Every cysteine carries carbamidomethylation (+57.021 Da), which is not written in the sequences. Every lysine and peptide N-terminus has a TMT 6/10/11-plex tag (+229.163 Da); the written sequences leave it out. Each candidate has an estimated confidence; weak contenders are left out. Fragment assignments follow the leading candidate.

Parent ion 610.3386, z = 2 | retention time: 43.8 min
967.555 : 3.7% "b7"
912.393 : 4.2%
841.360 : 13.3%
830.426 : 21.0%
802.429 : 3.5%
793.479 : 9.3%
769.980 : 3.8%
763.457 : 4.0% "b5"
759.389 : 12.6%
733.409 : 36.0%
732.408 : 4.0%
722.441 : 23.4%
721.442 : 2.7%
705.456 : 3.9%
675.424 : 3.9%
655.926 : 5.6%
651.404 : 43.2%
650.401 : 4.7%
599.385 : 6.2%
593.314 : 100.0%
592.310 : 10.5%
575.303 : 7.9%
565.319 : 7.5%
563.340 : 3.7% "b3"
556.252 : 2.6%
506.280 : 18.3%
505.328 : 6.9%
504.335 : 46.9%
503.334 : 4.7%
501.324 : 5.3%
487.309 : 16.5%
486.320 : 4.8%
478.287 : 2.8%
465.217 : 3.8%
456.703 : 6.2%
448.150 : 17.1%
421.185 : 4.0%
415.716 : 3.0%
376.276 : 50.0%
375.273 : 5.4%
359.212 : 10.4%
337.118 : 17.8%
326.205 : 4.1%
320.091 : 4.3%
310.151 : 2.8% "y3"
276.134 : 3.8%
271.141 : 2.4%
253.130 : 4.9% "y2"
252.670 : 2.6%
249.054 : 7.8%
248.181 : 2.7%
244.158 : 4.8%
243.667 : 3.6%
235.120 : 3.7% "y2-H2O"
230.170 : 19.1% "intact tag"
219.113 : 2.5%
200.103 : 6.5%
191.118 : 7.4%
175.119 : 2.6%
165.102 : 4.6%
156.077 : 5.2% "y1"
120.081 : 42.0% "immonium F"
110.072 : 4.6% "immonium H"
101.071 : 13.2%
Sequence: VAYISFGPH (50%) or other (50%)
Measured neutral mass: 1218.663 Da

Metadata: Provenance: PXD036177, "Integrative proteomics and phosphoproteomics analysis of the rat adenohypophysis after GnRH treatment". Source organism: Rattus norvegicus. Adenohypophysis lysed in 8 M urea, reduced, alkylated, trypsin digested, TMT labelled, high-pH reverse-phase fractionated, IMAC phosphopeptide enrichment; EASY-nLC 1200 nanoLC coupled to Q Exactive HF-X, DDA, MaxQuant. Conditions of this sample: material: adenohypophysis; multiplexed conditions: negative control and GnRH (gonadorelin) treated. Proteins were digested with trypsin. Fragmentation type: HCD.